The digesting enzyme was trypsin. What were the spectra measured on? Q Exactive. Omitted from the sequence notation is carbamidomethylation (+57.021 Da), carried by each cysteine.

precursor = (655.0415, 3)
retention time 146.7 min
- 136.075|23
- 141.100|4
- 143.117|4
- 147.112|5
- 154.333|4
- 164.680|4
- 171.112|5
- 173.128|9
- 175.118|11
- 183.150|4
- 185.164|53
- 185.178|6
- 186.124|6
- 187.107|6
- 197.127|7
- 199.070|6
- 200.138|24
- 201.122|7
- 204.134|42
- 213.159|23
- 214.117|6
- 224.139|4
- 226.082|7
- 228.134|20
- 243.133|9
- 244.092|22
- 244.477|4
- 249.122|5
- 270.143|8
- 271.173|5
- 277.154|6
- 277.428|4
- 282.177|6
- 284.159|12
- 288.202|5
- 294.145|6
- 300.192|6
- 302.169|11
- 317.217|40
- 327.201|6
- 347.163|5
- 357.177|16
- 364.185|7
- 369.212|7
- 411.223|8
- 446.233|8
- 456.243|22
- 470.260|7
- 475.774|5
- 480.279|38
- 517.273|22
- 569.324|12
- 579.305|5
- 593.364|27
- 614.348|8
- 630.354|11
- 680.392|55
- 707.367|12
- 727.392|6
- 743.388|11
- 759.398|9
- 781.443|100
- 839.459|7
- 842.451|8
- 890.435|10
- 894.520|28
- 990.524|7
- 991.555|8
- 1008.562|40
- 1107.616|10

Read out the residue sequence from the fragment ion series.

The precursor ion (m/z 655.0415, charge 3+) has a neutral mass of 1962.103 Da.

y ladder (C-terminus first), start = water + proton (19.018):
y1 147.112: +128.094 = K
y2 204.134: +57.022 = G
y3 317.217: +113.083 = L/I
y4 480.279: +163.062 = Y
y5 593.364: +113.085 = L/I
y6 680.392: +87.028 = S
y7 781.443: +101.051 = T
y8 894.520: +113.077 = L/I
y9 1008.562: +114.042 = N
Mass difference, last y ion to MH+: 954.55 = a gap, left open

Start at 1.007 (a proton) and follow the b series from the N-terminus:
b2 213.159: +212.152 = maybe L/I + V; order not shown
b4 456.243: +243.084 = maybe D + Q, or E + N, or G + W; order not shown
b5 569.324: +113.081 = L/I
b7 743.388: +174.064 = maybe S + S

b 743.388 plus y 1008.562 differs from the neutral mass plus two protons by 212.17 = maybe L/I + V; order not shown

From these steps alone: <212.152><243.084>L<174.064><212.17>NLTSLYLGK. Mass does not tell L from I, so L stands for either.

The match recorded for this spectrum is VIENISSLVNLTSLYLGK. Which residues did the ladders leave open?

Gap 212.152 -> VI (212.152)
Gap 243.084 -> EN (243.086)
Gap 174.064 -> SS (174.064)
Gap 212.17 -> LV (212.152)
Whole peptide: calculated 1962.104 Da, measured 1962.103.

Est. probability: 0.99
Ion assignments:
781.443,y7
680.392,y6
185.164,a2
204.134,y2
317.217,y3
1008.562,y9
480.279,y4
894.520,y8
593.364,y5
200.138,int(NI-CO)
213.159,b2
136.075,imm(Y)
456.243,b4
244.092,int(EN)
228.134,int(NI)
357.177,int(IEN)
284.159,int(LTS-H2O)
569.324,b5
302.169,int(LTS)
743.388,b7
173.128,int(IS-CO)
243.133,int(IE)
364.185,int(SLY)
470.260,int(IENI)
226.082,int(EN-H2O)
201.122,int(IS)
187.107,y2-NH3
277.154,int(LY)
327.201,int(LVN)
214.117,int(VN)
300.192,y3-NH3
186.124,y2-H2O
147.112,y1
171.112,int(LG)
143.117,int(LG-CO)